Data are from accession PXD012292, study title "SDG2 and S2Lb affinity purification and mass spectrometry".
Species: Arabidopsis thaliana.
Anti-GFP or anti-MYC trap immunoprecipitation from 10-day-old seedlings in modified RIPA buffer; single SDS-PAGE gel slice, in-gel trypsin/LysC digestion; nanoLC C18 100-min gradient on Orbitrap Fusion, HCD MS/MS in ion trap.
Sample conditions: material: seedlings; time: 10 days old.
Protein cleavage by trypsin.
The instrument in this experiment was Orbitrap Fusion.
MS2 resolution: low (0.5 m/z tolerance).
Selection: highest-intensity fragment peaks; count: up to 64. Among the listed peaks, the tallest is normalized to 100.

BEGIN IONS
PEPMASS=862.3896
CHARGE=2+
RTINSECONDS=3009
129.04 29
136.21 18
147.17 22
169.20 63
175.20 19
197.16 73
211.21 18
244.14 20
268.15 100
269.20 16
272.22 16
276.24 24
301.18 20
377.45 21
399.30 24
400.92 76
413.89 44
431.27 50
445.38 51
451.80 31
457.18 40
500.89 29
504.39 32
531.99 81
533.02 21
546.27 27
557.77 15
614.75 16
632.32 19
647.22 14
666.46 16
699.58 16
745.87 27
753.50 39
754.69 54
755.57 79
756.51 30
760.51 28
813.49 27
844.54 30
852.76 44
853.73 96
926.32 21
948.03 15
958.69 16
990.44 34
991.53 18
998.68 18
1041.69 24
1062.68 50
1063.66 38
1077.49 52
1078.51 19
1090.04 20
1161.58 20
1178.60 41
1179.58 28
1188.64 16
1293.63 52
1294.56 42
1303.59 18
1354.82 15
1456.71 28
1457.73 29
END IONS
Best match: (+26.02)-GLAYDTSDDQQDITR
Estimated probability: 0.90
Calculated mass: 1722.7697 Da
Precursor error: -2.9 ppm
Explained intensity: 44%
Bond coverage: 11 of 14
Measured neutral mass: 1722.765 Da
Order not shown by the fragments: G1-L2, D12-I13
Fragment annotation:
268.15	b3
853.73	prec-H2O(2+)
197.16	b2
169.20	a2
1293.63	y11
1077.49	y9
431.27	b4
1294.56	y11 M+1
1178.60	y10
990.44	y8
504.39	y4
1457.73	y12 M+1
1456.71	y12
1179.58	y10 M+1
760.51	y6
546.27	b5
276.24	y2
1161.58	y10-NH3
175.20	y1
1078.51	y9 M+1
632.32	y5
136.21	Imm-Y
991.53	y8 M+1
647.22	b6 or y11(2+)